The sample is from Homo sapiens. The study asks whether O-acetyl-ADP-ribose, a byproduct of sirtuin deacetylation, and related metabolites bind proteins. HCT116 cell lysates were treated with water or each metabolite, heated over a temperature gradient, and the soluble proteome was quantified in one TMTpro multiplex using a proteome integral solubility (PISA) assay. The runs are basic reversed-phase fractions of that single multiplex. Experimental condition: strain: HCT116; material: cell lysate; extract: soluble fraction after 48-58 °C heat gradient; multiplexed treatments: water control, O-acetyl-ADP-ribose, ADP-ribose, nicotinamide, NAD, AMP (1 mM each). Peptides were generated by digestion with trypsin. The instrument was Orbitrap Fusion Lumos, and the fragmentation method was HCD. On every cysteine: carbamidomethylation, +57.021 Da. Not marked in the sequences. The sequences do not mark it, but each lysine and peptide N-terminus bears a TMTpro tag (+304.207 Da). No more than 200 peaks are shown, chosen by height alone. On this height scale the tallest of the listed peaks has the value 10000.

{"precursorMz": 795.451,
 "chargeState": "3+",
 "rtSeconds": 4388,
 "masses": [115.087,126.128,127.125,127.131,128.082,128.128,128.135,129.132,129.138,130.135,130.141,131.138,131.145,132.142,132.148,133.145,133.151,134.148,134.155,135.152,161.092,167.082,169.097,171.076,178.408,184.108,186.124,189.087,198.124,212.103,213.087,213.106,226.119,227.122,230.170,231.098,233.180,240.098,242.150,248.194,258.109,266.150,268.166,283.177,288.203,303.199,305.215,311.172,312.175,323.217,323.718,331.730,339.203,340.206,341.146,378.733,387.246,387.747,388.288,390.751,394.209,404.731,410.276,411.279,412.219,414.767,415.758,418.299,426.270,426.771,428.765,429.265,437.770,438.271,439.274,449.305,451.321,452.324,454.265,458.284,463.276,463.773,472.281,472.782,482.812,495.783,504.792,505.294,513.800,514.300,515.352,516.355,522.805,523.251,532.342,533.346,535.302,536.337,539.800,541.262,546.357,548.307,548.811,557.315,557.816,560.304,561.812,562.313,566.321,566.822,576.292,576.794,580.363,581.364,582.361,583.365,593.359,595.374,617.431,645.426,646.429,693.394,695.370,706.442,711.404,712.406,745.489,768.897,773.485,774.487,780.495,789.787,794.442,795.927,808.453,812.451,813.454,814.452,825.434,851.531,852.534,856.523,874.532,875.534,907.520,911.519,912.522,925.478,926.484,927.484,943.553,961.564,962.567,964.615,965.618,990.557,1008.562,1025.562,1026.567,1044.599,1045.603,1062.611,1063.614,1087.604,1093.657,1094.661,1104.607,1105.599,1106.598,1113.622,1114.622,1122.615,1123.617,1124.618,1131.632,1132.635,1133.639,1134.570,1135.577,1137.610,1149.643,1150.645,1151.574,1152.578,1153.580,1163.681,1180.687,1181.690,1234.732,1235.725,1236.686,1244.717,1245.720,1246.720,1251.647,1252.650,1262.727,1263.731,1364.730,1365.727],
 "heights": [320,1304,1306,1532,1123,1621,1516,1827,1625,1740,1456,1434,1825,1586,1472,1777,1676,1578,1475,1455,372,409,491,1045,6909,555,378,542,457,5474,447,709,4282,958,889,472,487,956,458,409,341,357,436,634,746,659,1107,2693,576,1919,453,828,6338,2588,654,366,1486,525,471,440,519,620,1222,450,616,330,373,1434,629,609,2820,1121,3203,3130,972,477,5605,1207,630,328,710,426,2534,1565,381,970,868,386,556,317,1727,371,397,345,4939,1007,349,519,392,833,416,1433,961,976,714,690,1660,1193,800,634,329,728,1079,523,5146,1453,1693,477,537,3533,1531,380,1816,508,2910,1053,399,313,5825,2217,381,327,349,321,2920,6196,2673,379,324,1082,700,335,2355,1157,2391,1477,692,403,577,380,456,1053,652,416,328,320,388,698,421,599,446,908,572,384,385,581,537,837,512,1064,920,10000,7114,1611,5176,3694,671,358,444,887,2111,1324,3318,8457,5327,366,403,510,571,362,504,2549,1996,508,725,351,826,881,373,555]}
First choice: LNLQTSTSIPNVTEMK
Confidence: confident, 99%
Modifications: only the fixed ones
Chemical formula: C91[13C]14H180N22[15N]4O33S
Monoisotopic mass: 2383.3278 Da
Share of listed intensity explained: 56%
Backbone bonds with an ion: 15 of 15
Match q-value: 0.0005
Protein match: Integrin alpha-2 (ITGA2, P17301)
Position in protein: 95-110
Protein's organism: Homo sapiens
Neutral mass: 2383.331 Da
Residues the ladder does not order: none
Interpreted peaks: reporter at 126.128, reporter at 127.125, reporter at 127.131, reporter at 128.128, reporter at 128.135, reporter at 129.132, reporter at 129.138, reporter at 130.135, reporter at 130.141, reporter at 131.138, reporter at 131.145, reporter at 132.142, reporter at 132.148, reporter at 133.145, reporter at 133.151, reporter at 134.148, reporter at 134.155, reporter at 135.152, int TS-CO at 161.092, int TS-H2O at 171.076, int PN-CO at 184.108, int TS at 189.087, int PN at 212.103, int TE-H2O at 213.087, int PN isotope at 213.106, int TE at 231.098, int LQ at 242.150, whole tag at 305.215, int PNV at 311.172, int PNV isotope at 312.175, int SIPN at 412.219, b1 at 418.299, y1 at 451.321, y1 isotope at 452.324, b2 at 532.342, b2 isotope at 533.346, int PNVTE at 541.262, y7 2+ at 561.812, y7 2+ isotope at 562.313, y2 at 582.361, y2 isotope at 583.365, a3 at 617.431, b3 at 645.426, b3 isotope at 646.429, y3-H2O at 693.394, y3 at 711.404, y3 isotope at 712.406, a4 at 745.489, b4 at 773.485, b4 isotope at 774.487, y4-H2O at 794.442, y4 at 812.451, y4 isotope at 813.454, y4 2nd isotope at 814.452, b5-H2O at 856.523, b5 at 874.532, b5 isotope at 875.534, y5 at 911.519, y5 isotope at 912.522, b6-H2O at 943.553, b6 at 961.564, b6 isotope at 962.567, y6 at 1025.562, y6 isotope at 1026.567, b7-H2O at 1044.599, b7-H2O isotope at 1045.603, b7 at 1062.611, b7 isotope at 1063.614, y7-H2O at 1104.607, y7-NH3 at 1105.599, y7-NH3 isotope at 1106.598, y7 at 1122.615, y7 isotope at 1123.617, y7 2nd isotope at 1124.618, b8-H2O at 1131.632, b8-H2O isotope at 1132.635, b8-H2O 2nd isotope at 1133.639, b8 at 1149.643, b8 isotope at 1150.645, a9 at 1234.732, a9 isotope at 1235.725, b9-H2O at 1244.717, b9-H2O isotope at 1245.720, b9-H2O 2nd isotope at 1246.720, b9 at 1262.727, b9 isotope at 1263.731